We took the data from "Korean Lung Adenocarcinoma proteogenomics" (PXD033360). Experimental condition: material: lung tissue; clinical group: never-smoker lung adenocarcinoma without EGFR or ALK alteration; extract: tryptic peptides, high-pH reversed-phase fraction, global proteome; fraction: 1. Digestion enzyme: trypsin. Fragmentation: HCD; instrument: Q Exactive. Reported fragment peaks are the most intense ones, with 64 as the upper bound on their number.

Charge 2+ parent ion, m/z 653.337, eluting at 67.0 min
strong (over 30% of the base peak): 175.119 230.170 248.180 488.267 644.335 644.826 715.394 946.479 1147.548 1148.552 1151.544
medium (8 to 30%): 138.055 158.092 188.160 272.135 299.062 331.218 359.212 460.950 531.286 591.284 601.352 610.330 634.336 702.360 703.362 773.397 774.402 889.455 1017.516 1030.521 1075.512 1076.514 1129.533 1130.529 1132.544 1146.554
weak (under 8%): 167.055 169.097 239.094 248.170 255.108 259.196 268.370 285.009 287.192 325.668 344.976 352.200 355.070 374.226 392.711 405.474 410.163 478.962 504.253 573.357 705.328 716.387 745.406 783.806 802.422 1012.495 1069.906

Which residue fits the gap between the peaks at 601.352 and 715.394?
With a residue mass of 114.043, asparagine (N) matches the gap of 114.042.

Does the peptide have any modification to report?
The answer is yes: a TMT 6/10/11-plex tag on the N-terminus.

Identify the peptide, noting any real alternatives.
(tmt)-GSNLNSSGANR (prob. 0.99)

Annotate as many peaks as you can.
158.092 = y1-NH3, 175.119 = y1, 230.170 = intact tag, 259.196 = a1, 272.135 = y2-NH3, 287.192 = b1, 374.226 = b2, 488.267 = b3, 504.253 = y5, 573.357 = a4, 591.284 = y6, 601.352 = b4, 644.335 = precursor-H2O^2+, 644.826 = precursor-NH3^2+, 705.328 = y7, 715.394 = b5, 802.422 = b6, 889.455 = b7, 946.479 = b8, 1017.516 = b9

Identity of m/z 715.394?
At m/z 715.394 the ion is b5, which denotes the first 5 residues (GSNLN), charge 1+.